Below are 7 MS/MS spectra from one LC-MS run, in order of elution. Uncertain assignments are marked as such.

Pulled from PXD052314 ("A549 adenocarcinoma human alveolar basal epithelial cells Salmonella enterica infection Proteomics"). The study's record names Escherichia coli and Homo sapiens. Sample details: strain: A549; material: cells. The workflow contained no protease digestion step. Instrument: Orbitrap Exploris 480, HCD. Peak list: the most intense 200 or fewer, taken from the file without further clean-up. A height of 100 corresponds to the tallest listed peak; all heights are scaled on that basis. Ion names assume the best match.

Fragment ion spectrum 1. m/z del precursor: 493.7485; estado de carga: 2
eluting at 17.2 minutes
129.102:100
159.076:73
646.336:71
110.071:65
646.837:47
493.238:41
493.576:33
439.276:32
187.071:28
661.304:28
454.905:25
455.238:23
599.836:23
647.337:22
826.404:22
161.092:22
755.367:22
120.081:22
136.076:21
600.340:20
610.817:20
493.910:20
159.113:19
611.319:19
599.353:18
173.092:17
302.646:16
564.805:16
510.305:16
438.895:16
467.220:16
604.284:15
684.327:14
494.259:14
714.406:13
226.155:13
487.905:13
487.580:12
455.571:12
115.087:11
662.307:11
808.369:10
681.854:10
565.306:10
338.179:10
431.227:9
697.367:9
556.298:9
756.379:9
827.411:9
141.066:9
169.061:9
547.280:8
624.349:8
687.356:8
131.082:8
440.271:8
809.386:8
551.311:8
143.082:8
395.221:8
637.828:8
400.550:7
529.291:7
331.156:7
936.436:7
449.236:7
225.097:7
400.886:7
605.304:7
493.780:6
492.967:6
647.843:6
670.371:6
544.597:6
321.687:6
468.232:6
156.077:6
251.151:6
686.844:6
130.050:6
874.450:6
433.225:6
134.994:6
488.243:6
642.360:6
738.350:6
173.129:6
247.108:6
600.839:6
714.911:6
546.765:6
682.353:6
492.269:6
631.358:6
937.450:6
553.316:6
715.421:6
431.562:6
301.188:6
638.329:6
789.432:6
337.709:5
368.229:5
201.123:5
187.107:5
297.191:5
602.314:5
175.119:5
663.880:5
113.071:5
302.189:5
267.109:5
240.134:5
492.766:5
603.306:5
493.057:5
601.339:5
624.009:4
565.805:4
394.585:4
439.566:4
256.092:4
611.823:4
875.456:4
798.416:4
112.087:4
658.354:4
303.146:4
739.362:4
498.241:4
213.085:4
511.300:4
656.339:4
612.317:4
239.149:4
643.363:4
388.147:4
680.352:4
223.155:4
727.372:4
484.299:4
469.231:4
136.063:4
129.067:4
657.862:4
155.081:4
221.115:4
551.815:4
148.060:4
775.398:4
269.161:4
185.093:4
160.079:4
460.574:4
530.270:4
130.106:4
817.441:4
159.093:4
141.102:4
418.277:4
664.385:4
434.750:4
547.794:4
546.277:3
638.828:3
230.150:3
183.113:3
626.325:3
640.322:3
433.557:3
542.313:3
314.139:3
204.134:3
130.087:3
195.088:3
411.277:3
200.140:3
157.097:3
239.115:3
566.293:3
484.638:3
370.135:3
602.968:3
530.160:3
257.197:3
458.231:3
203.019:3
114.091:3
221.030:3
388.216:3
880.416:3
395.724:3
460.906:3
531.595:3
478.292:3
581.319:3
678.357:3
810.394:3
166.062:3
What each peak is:
161.092  y2
599.353  y7
130.050  b1
187.071  b2
388.147  b4
684.327  b7
755.367  b8
826.404  b9
143.082  y2-H2O
169.061  b2-H2O
256.092  b3-H2O
370.135  b4-H2O
738.350  b8-NH3
809.386  b9-NH3
880.416  b10-NH3
159.076  a2
656.339  a7
727.372  a8
798.416  a9
160.079  a2 isotope
810.394  b9-NH3 isotope
827.411  b9 isotope
Best match: [Acetyl]-SGSNPKAAAAA
Chance of being right: 0.85
Runners-up: another sequence or form, probability 0.15
Bonds covered: 6 of 10
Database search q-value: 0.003
Protein's organism: Homo sapiens

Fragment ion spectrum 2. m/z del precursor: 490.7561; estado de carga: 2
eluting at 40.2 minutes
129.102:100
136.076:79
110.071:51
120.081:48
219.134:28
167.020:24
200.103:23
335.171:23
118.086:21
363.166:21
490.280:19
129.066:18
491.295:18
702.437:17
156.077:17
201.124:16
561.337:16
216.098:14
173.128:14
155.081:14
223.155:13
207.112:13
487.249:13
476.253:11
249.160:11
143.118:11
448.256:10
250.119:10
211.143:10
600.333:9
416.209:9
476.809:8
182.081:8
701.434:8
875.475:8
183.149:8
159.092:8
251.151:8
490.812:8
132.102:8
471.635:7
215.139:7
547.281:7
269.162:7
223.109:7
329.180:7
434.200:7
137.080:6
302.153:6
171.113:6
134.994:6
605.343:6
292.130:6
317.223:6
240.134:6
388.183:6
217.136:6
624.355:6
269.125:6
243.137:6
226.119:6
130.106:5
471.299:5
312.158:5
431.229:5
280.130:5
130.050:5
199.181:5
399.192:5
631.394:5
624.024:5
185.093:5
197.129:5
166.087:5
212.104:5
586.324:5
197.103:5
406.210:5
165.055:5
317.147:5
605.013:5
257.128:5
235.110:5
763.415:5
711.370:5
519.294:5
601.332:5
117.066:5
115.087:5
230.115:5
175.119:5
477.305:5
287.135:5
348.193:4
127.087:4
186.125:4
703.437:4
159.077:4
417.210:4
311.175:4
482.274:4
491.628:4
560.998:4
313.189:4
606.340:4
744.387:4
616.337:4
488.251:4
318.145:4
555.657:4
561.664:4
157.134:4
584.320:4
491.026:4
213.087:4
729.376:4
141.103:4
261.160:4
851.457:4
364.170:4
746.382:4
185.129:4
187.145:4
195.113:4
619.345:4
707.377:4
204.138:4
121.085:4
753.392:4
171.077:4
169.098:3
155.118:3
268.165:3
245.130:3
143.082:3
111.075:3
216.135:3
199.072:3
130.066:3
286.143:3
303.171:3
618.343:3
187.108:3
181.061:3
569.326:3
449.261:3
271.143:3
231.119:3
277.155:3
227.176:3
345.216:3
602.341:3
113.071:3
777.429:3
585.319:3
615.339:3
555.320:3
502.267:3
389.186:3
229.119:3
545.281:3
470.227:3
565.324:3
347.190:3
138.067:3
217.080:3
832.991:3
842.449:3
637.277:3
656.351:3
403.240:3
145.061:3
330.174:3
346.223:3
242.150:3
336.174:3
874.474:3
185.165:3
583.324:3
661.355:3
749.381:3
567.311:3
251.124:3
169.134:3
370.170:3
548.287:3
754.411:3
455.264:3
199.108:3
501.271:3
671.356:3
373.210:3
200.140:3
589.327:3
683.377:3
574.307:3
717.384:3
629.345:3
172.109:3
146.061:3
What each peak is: none made
Best match: no confident match

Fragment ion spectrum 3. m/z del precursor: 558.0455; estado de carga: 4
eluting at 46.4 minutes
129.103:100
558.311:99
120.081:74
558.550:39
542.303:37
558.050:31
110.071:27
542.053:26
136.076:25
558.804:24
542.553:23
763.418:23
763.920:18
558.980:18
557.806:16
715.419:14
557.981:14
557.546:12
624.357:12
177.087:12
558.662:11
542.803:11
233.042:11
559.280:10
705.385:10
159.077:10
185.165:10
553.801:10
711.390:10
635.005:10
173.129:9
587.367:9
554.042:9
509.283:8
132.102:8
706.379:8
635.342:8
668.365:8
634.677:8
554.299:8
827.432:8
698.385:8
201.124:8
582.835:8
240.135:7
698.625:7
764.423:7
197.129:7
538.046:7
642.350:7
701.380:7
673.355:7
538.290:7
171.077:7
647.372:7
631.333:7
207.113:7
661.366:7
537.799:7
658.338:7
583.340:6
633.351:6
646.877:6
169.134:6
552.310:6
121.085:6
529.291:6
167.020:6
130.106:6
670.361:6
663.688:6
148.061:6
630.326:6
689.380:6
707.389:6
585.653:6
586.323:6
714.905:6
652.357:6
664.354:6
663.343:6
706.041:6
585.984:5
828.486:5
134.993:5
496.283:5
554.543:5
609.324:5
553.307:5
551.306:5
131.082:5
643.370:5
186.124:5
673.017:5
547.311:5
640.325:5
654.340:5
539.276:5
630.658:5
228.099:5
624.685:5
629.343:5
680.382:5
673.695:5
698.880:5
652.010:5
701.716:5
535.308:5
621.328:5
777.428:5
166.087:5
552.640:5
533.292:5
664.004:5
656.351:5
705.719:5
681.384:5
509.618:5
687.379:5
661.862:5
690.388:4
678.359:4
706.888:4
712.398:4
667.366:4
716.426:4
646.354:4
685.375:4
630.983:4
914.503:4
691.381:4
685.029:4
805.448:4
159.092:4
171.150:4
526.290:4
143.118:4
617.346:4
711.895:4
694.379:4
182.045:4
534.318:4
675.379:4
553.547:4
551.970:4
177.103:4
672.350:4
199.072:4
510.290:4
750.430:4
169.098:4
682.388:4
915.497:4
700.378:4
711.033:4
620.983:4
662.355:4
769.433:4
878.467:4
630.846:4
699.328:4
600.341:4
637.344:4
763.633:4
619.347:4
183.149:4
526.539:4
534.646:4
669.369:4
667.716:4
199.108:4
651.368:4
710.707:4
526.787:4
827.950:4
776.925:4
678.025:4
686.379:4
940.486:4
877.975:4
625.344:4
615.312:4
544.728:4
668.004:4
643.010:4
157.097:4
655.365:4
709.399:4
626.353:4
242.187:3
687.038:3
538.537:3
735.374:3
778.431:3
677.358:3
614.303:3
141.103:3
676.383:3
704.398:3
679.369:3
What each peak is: none made
Best match: not identified

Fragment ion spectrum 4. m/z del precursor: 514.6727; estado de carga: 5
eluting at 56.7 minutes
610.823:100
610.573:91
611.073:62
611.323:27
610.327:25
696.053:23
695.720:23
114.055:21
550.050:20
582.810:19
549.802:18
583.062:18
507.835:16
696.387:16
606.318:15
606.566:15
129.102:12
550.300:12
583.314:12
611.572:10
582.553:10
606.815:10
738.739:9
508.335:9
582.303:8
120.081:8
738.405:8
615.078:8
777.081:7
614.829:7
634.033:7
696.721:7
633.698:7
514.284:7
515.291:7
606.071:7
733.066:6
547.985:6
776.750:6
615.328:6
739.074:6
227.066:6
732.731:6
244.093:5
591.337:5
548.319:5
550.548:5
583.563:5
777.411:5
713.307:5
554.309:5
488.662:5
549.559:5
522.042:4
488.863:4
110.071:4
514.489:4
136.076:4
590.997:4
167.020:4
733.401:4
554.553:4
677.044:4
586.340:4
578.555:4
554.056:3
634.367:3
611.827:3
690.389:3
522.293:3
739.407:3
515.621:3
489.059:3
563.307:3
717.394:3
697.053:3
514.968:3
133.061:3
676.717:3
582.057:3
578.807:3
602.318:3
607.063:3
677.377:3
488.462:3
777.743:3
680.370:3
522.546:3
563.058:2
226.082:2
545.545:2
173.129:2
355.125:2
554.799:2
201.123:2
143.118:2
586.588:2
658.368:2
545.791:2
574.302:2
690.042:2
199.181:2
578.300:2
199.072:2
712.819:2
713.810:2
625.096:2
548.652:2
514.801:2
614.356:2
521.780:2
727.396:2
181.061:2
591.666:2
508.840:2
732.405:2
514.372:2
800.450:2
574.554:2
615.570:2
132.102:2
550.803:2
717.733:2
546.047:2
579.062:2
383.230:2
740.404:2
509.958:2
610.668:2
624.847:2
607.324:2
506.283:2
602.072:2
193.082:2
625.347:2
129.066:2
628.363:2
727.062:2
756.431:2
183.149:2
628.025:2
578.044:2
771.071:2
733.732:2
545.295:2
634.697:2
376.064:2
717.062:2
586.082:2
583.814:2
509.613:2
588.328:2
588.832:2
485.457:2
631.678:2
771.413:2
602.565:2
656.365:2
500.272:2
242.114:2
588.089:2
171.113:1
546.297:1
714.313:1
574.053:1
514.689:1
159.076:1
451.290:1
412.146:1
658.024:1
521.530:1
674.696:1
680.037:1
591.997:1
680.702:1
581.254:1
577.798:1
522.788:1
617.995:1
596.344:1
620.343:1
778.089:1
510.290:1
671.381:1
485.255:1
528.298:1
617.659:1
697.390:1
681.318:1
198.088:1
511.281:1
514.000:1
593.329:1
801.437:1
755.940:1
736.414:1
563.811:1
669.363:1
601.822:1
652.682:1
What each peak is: none made
Best match: none found

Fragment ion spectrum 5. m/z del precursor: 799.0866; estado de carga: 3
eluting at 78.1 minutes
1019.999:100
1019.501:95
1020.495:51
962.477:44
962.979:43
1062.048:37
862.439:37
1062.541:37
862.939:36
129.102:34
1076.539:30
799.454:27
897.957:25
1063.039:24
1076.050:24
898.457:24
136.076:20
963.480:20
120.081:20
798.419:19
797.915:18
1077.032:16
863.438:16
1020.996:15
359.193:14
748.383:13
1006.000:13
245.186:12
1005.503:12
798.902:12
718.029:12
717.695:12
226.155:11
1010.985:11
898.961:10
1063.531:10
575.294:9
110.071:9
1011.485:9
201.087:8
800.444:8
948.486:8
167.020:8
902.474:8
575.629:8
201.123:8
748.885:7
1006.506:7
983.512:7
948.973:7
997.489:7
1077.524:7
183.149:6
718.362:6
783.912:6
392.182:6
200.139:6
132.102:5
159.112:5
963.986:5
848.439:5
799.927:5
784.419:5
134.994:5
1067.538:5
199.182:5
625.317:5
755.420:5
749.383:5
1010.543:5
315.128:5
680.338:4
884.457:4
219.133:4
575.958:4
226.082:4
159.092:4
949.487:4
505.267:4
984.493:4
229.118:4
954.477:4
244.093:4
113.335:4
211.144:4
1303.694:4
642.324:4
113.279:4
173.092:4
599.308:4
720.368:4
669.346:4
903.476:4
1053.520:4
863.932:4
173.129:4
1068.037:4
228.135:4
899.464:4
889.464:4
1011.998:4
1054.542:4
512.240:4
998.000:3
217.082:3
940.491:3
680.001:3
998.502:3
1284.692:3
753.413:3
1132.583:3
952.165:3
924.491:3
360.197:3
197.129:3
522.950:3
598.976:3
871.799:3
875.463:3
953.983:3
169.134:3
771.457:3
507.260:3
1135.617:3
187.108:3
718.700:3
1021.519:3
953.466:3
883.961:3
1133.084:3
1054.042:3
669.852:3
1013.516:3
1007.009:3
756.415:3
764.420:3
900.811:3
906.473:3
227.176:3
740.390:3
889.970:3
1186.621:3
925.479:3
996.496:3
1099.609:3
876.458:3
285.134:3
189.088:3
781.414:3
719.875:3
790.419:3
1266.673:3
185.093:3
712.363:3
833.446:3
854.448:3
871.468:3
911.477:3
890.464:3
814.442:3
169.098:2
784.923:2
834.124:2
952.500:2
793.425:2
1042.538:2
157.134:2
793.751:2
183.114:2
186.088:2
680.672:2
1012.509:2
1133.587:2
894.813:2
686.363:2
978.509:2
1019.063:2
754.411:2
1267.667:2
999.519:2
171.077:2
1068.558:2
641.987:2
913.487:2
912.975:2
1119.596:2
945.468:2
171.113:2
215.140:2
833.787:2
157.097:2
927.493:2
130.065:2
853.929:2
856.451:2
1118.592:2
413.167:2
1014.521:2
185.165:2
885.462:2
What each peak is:
132.102  y1
245.186  y2
1013.516  b7
507.260  b7 2+
669.346  b10 2+
719.875  b11 2+
748.383  b12 2+
862.439  b14 2+
897.957  b15 2+
962.477  b16 2+
1019.501  b17 2+
1076.050  b18 2+
1132.583  b19 2+
227.176  y2-H2O
853.929  b14-NH3 2+
953.466  b16-H2O 2+
1010.985  b17-NH3 2+
1067.538  b18-NH3 2+
129.102  int. GV-CO
157.097  int. GV
173.092  int. EA-CO
197.129  int. IT-H2O
200.139  int. NI-CO
201.087  int. EA
215.140  int. IT
226.082  int. EN-H2O
228.135  int. NI
244.093  int. EN
285.134  int. FH
315.128  int. AEN
110.071  imm(H)
120.081  imm(F)
159.092  imm(W)
669.852  b10 2+ isotope
748.885  b12 2+ isotope
749.383  b12 2+ 2nd isotope
862.939  b14 2+ isotope
863.438  b14 2+ 2nd isotope
863.932  b14 2+ 3rd isotope
898.457  b15 2+ isotope
898.961  b15 2+ 2nd isotope
899.464  b15 2+ 3rd isotope
962.979  b16 2+ isotope
963.480  b16 2+ 2nd isotope
963.986  b16 2+ 3rd isotope
1011.485  b17-NH3 2+ isotope
1014.521  b7 isotope
1019.999  b17 2+ isotope
1020.495  b17 2+ 2nd isotope
1020.996  b17 2+ 3rd isotope
1068.037  b18-NH3 2+ isotope
1133.084  b19 2+ isotope
1133.587  b19 2+ 2nd isotope
Best match: [Acetyl]-TSRRWFHPNITGVEAENLLL
Chance of being right: 0.98
Bonds covered: 10 of 19
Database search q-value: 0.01
Protein's organism: Homo sapiens
Likely also present: DLYLIHFPVSVKPGEEVIPKD, charge 3, m/z 799.10; its peaks: b2 229.118, y3 359.193, b3 392.182, b4 505.267, b7 902.474, y9 983.512, b11 1284.692

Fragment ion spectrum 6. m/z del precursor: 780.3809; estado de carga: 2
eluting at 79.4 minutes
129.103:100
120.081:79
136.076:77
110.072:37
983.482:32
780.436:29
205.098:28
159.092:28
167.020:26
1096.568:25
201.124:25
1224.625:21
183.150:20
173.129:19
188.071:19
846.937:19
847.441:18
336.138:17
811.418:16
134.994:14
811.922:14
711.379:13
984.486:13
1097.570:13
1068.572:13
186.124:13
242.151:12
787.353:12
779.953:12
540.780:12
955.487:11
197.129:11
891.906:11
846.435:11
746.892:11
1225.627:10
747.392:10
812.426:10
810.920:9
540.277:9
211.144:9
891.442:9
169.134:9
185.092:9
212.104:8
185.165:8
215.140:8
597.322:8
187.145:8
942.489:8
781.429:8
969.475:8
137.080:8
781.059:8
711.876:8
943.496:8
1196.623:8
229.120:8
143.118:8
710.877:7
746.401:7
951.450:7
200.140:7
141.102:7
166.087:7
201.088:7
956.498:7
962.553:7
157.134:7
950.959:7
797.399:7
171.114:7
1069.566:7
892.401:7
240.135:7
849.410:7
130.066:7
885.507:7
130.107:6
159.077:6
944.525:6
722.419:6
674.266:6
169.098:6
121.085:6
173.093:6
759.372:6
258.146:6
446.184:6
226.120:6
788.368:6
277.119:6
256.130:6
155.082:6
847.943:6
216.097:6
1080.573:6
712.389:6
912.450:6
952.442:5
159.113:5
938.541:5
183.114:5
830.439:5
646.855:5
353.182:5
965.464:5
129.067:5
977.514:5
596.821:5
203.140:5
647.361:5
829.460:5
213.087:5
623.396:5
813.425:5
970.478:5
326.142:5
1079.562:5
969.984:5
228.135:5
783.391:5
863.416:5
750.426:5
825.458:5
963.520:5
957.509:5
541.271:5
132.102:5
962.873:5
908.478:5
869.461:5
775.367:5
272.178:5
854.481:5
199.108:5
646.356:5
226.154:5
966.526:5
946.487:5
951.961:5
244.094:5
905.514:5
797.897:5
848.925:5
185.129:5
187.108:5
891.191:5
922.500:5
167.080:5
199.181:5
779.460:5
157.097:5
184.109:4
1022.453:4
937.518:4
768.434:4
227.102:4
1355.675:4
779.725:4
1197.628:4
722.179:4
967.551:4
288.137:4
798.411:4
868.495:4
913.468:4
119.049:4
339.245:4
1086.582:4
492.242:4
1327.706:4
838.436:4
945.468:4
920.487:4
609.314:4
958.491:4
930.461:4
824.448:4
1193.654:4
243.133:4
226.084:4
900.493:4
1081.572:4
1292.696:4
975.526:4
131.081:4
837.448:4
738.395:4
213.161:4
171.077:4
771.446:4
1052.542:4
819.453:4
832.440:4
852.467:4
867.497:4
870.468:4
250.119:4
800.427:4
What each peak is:
205.098  y1
336.138  y2
159.077  b2
787.353  b7
983.482  b9
492.242  b9 2+
1096.568  b10
1224.625  b11
1355.675  b12
446.184  y3-H2O
869.461  y7-NH3
965.464  b9-H2O
540.277  b10-NH3 2+
131.081  a2
955.487  a9
1068.572  a10
1196.623  a11
159.092  imm(W)
540.780  b10-NH3 2+ isotope
870.468  y7-NH3 isotope
956.498  a9 isotope
957.509  a9 2nd isotope
984.486  b9 isotope
1097.570  b10 isotope
1197.628  a11 isotope
1225.627  b11 isotope
Best match: ASEDDRLPVIQMW
Chance of being right: 0.98
Bonds covered: 6 of 12
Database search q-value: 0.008
Protein's organism: Homo sapiens

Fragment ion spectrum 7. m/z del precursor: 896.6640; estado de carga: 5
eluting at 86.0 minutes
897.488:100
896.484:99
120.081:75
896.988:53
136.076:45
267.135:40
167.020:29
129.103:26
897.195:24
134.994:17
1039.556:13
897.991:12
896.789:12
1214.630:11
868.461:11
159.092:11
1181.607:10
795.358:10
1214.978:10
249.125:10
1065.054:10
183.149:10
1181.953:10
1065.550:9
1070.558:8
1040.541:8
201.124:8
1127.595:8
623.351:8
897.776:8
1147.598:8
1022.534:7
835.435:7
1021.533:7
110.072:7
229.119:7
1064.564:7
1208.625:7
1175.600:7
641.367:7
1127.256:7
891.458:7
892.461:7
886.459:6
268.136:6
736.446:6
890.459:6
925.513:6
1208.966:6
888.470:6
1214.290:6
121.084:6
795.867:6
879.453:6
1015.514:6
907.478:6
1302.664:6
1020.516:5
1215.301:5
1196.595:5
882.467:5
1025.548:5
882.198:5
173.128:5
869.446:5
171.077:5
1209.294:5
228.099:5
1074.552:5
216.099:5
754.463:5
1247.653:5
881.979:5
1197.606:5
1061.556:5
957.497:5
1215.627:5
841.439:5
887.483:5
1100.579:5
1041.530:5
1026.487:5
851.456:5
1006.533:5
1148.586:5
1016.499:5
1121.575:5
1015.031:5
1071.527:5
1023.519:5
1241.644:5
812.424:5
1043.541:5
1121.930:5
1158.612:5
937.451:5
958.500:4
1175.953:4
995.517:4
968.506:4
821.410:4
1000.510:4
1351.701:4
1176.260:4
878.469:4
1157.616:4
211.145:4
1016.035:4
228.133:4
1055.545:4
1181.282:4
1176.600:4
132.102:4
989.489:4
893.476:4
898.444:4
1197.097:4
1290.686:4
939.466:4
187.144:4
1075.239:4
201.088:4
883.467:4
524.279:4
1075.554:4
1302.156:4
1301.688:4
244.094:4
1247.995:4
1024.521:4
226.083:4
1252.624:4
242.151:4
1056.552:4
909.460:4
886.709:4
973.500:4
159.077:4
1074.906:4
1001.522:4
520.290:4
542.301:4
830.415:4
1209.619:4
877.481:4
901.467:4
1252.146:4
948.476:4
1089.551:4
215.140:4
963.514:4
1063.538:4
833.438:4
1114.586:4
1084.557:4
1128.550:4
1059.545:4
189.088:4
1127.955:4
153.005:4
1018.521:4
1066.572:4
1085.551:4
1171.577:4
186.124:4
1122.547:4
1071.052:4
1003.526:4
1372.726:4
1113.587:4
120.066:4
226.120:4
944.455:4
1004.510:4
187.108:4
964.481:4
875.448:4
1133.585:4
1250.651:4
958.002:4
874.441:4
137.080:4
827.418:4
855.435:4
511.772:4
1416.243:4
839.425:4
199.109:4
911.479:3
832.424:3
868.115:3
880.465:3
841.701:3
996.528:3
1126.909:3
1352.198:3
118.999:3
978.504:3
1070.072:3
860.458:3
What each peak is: none made
Best match: no confident match